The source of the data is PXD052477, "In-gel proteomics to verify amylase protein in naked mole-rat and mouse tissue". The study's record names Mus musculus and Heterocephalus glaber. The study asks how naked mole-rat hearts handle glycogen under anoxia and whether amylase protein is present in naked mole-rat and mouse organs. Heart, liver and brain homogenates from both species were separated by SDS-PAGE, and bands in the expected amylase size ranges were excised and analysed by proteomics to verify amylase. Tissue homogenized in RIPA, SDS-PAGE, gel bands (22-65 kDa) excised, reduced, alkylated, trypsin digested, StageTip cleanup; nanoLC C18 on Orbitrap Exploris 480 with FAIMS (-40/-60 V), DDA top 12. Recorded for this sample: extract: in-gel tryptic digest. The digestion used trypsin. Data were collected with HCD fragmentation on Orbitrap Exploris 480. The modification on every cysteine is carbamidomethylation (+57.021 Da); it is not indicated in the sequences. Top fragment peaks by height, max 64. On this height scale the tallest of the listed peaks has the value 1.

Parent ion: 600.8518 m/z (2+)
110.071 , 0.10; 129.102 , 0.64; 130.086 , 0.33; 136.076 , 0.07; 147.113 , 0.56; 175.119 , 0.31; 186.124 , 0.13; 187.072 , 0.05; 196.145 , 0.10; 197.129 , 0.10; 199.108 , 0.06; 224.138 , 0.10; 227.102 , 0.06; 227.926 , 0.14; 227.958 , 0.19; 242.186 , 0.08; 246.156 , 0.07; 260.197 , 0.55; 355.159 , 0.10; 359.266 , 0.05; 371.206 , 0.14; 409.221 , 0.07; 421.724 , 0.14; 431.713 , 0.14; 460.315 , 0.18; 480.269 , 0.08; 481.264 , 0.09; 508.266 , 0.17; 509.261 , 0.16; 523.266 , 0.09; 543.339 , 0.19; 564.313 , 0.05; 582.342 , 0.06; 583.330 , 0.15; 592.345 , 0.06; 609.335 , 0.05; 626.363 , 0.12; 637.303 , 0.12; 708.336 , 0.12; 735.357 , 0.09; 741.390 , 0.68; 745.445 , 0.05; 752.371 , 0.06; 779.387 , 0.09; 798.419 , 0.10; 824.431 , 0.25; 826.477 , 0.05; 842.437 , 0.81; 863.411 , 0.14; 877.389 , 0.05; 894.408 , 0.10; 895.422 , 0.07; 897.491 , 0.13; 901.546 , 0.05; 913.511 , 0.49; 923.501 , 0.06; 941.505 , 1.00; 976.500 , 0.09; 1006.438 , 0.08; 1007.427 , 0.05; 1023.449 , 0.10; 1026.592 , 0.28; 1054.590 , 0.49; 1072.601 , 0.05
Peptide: DALRAVDTVLK
Conf.: firm, 99%
PTMs: none
Error: +1.4 ppm
Share of listed intensity explained: 63%
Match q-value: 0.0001
Neutral mass: 1199.689 Da
Residues the ladder does not order: A5-V6
Assignments:
b9 941.51
b8 842.44
b7 741.39
y1-H2O 129.10
y1 147.11
y2 260.20
b10 1054.59
a9 913.51
y1-NH3 130.09
a10 1026.59
b8-H2O 824.43
y10²⁺ 543.34
y4 460.32
b8²⁺ 421.72
b6 626.36
y2-H2O 242.19
b9-H2O 923.50
prec-NH3²⁺ 592.35
b6-NH3 609.34
y8 901.55
y7 745.45
b2 187.07
y3 359.27